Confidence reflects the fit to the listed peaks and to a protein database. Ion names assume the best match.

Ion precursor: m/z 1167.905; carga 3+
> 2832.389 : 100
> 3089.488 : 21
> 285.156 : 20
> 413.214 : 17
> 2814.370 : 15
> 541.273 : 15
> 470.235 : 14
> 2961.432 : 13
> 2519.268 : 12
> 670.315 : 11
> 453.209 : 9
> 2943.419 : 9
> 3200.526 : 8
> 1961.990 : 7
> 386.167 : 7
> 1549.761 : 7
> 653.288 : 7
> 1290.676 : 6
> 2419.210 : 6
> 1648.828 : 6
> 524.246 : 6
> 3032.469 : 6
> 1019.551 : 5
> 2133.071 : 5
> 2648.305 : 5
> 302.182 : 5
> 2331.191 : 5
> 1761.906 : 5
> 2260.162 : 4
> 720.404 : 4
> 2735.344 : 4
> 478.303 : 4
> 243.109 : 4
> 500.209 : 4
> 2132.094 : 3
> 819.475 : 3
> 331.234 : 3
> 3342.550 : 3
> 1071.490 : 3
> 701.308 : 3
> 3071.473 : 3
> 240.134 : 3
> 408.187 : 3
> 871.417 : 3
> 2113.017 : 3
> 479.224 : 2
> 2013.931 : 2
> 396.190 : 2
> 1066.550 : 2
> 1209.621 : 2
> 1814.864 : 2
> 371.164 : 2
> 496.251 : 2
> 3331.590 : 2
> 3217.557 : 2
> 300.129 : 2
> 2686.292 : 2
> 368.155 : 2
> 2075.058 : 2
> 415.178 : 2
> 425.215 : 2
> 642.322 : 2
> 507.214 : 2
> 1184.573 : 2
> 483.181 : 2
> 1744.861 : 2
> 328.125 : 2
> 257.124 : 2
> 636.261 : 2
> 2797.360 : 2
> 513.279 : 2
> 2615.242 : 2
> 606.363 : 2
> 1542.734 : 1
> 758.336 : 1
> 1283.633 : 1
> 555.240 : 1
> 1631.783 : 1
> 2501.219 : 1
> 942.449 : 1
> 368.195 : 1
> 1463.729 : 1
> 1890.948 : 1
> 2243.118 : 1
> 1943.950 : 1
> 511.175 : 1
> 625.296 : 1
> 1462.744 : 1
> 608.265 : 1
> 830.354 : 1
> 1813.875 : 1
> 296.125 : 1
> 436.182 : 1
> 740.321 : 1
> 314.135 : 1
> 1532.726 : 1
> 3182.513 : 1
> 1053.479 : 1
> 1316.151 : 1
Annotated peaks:
ion	m/z
y27	2832.389
y30	3089.488
b2	285.156
b3	413.214
y27-H2O	2814.370
b5	541.273
b4	470.235
y28	2961.432
y24	2519.268
b6	670.315
b4-NH3	453.209
y28-H2O	2943.419
y31-NH3	3200.526
y18	1961.990
internal QGAE	386.167
y14	1549.761
b6-NH3	653.288
y11	1290.676
y15	1648.828
b5-NH3	524.246
y29	3032.469
y9	1019.551
y25	2648.305
y22	2331.191
y16	1761.906
y21	2260.162
y6	720.404
y26	2735.344
y4	478.303
internal NQ	243.109
y20	2132.094
y7	819.475
y3	331.234
y30-H2O	3071.473
b3-NH3	396.190
y20^2	1066.550
y23^2	1209.621
internal NQGA	371.164
y32	3331.590
y31	3217.557
internal NQG	300.129
y19	2075.058
a6	642.322
b23^2	1184.573
internal QGA	257.124
a5	513.279
y5	606.363
y15-NH3	1631.783
y17	1890.948
y21-NH3	2243.118
y13	1462.744
internal EPS-H2O	296.125
internal EPS	314.135
y14-NH3	1532.726
y25-NH3^2	1316.151
Rank 1: [Carbamidomethyl]-INQGAEPSETSAQGIAEIVSGDRDAEVNQFLAK (confidence 0.80)
Precursor neutral mass: 3500.693 Da

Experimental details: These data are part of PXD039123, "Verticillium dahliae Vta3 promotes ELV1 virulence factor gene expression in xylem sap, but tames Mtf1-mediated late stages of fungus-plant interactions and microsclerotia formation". In terms of species, the sample is from Verticillium dahliae JR2. Mycelium grown 5 days in potato dextrose medium; protein extraction, GFP-Trap agarose pull-down, chloroform-methanol extraction, trypsin digest with RapiGest, StageTip cleanup; nanoLC-MS/MS on Q Exactive HF (HCD), MaxQuant/Perseus label-free analysis. Experimental condition: strain: JR2; material: mycelium; medium: potato dextrose medium; time: 5 days growth; extract: GFP-Trap pull-down eluate. Protein digestion was performed with trypsin. The data come from Q Exactive HF. Fragment peaks have been charge-reduced to 1+ wherever their charge could be determined.